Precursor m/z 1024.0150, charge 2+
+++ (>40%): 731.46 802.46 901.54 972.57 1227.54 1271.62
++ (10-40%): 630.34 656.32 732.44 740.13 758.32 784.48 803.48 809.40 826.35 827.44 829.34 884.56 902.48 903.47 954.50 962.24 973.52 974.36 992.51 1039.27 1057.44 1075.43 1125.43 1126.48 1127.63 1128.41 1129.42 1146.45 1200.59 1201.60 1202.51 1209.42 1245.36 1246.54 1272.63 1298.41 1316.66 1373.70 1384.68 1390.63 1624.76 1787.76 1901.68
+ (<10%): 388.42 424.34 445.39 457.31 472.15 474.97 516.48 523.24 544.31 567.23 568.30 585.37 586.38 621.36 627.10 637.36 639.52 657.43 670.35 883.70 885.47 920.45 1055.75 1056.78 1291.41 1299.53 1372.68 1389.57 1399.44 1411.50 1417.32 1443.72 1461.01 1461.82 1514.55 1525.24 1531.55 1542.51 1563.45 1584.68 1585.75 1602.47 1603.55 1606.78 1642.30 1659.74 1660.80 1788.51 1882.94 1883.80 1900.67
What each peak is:
388.42 y3 +QIK
445.39 y4 +G
516.48 y5 +A
630.34 y6 +N
731.46 y7 +T
802.46 y8 +A
901.54 y9 +V
972.57 y10 +A
1200.59 y12 +DI
1271.62 y13 +A
1384.68 y14 +I
1075.43 b10
1146.45 b11 +A
1316.66 b13 +VA
1659.74 b17
1787.76 b18 +Q
784.48 y8-18
884.56 y9-17
457.31 b4-18
544.31 b5-18
758.32 b7-18
829.34 b8-18
1057.44 b10-18
1227.54 b12-18
1584.68 b16-18
1882.94 b19-18
732.44 y7 13C
803.48 y8 13C
885.47 y9-17 13C
902.48 y9 13C
973.52 y10 13C
1201.60 y12 13C
1272.63 y13 13C
1660.80 b17 13C
1883.80 b19-18 13C
Call: ETEDSTIADIAVATNAGQIK
Confidence in the match: 99%
Could also be: -
Elemental formula: C85H143N23O35; Monoisotopic mass: 2046.0117 Da; Cleavages seen: 12 of 19; Protein: Enolase (eno, P37869); Location: 371-390; Neutral mass: 2046.015 Da

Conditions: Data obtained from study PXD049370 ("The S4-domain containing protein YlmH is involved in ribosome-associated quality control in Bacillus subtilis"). The sample was sourced from Bacillus subtilis subsp. subtilis str. 168. Sample details: strain: 168; material: cells; medium: LB; extract: anti-FLAG affinity pull-down, in-gel tryptic digest. Proteins were proteolysed with trypsin. MS used: Q Exactive Plus. MS2 resolution: low (0.5 m/z tolerance).